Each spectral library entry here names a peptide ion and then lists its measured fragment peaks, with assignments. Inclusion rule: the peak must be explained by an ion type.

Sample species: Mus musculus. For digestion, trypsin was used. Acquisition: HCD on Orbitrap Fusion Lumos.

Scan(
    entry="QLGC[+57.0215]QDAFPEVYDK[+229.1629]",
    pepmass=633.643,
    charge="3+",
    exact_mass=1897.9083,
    mz_array=np.array([120.081, 133.043, 136.076, 199.108, 214.155, 218.059, 227.102, 230.170, 242.150, 244.093, 289.097, 299.171, 326.171, 376.275, 404.123, 442.175, 459.201, 461.145, 491.302, 654.365, 684.276, 685.261, 702.286, 753.433, 755.311, 756.301, 773.324, 864.464, 882.475, 902.380, 920.391, 979.527]),
    intensity_array=np.array([53, 5, 24, 26, 4, 6, 52, 62, 4, 4, 5, 10, 12, 100, 5, 6, 9, 9, 67, 99, 16, 12, 7, 44, 7, 4, 10, 9, 22, 10, 7, 23]),
    ann=["F immonium", "C(cam) immonium", "Y immonium", "internal PE-CO", "a_2", "internal GC[+57.0215]", "internal PE", "intact tag", "b_2", "internal QD", "internal C[+57.0215]Q", "b_3", "internal PEV", "y_1", "internal C[+57.0215]QD", "b_4-NH3", "b_4", "internal GC[+57.0215]QD", "y_2", "y_3", "b_6-H2O", "b_6-NH3", "b_6", "y_4", "b_7-H2O", "b_7-NH3", "b_7", "y_5-H2O", "y_5", "b_8-H2O", "b_8", "y_6"]
)
Conf.: secure, 99%

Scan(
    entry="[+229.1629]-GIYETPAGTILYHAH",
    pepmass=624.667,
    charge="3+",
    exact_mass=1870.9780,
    mz_array=np.array([136.076, 156.077, 209.103, 226.119, 227.114, 230.170, 287.192, 327.166, 364.173, 372.167, 372.281, 400.276, 414.214, 485.251, 527.236, 535.344, 563.339, 640.320, 664.387, 692.382, 765.434, 775.418, 793.428]),
    intensity_array=np.array([52, 37, 32, 18, 31, 73, 21, 13, 32, 15, 28, 75, 20, 14, 22, 16, 74, 18, 32, 100, 21, 32, 49]),
    ann=["Y immonium", "y_1", "y_2-H2O", "internal PAG", "y_2", "intact tag", "b_1", "internal TPAG", "y_3", "internal YHA", "a_2", "b_2", "internal LYH", "internal LYHA", "y_4", "a_3", "b_3", "y_5", "a_4", "b_4", "a_5", "b_5-H2O", "b_5"]
)
Conf.: secure, 99%

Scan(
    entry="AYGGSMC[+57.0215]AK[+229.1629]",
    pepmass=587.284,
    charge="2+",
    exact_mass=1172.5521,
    mz_array=np.array([133.043, 136.076, 184.071, 202.082, 207.113, 221.092, 230.170, 235.107, 278.113, 292.078, 292.129, 365.145, 369.695, 376.276, 418.172, 447.313, 589.332, 590.316, 607.343, 738.383, 807.404, 825.415, 882.436, 921.448, 939.457]),
    intensity_array=np.array([4, 51, 2, 10, 49, 5, 19, 12, 5, 2, 5, 2, 2, 52, 2, 67, 2, 3, 100, 37, 2, 19, 18, 4, 48]),
    ann=["C(cam) immonium", "Y immonium", "internal GGS-H2O", "internal GGS", "a_2", "internal YG", "intact tag", "b_2", "internal YGG", "internal MC[+57.0215]", "b_3", "internal YGGS", "y_4++", "y_1", "b_5-H2O", "y_2", "y_3-H2O", "y_3-NH3", "y_3", "y_4", "y_5-H2O", "y_5", "y_6", "y_7-H2O", "y_7"]
)
Conf.: secure, 99%

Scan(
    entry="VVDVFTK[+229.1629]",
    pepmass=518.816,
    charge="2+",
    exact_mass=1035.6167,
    mz_array=np.array([120.081, 171.149, 187.108, 199.144, 215.103, 219.149, 221.129, 230.170, 247.144, 249.124, 286.176, 314.171, 362.171, 376.276, 385.245, 413.239, 459.313, 461.239, 477.324, 606.382, 624.392, 705.450, 723.460, 820.477, 838.487, 937.554]),
    intensity_array=np.array([12, 59, 21, 28, 11, 3, 2, 19, 2, 2, 2, 58, 2, 38, 4, 1, 2, 1, 68, 8, 100, 2, 23, 5, 55, 3]),
    ann=["F immonium", "a_2", "internal VD-CO", "b_2", "internal VD", "internal VF-CO", "internal FT-CO", "intact tag", "internal VF", "internal FT", "a_3", "b_3", "internal DVF", "y_1", "a_4", "b_4", "y_2-H2O", "internal VDVF", "y_2", "y_3-H2O", "y_3", "y_4-H2O", "y_4", "y_5-H2O", "y_5", "y_6"]
)
Conf.: secure, 99%

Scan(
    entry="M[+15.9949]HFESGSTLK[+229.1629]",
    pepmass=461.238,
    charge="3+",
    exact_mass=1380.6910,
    mz_array=np.array([120.081, 145.061, 221.103, 230.170, 249.123, 257.107, 257.140, 267.091, 277.118, 285.102, 285.135, 359.249, 368.172, 376.276, 396.167, 414.159, 414.178, 432.170, 489.360, 497.214, 533.218, 561.212, 572.397, 584.245, 590.407, 630.234, 641.268, 648.244, 687.255, 705.266, 774.287, 875.334]),
    intensity_array=np.array([5, 1, 19, 12, 2, 2, 2, 2, 2, 21, 3, 2, 7, 100, 1, 2, 1, 12, 38, 2, 2, 8, 1, 1, 7, 3, 2, 3, 3, 3, 6, 1]),
    ann=["F immonium", "internal SG", "b_2-CH4SO", "intact tag", "internal FE-CO", "a_2", "internal HF-CO", "b_2-H2O", "internal FE", "b_2", "internal HF", "y_1-NH3", "b_3-CH4SO", "y_1", "internal HFE-H2O", "b_3-H2O", "internal HFE", "b_3", "y_2", "b_4-CH4SO", "a_4", "b_4", "y_3-H2O", "b_5-CH4SO", "y_3", "b_5-H2O", "b_6-CH4SO", "b_5", "b_6-H2O", "b_6", "b_7-H2O", "b_8-H2O"]
)
Conf.: probable, 95%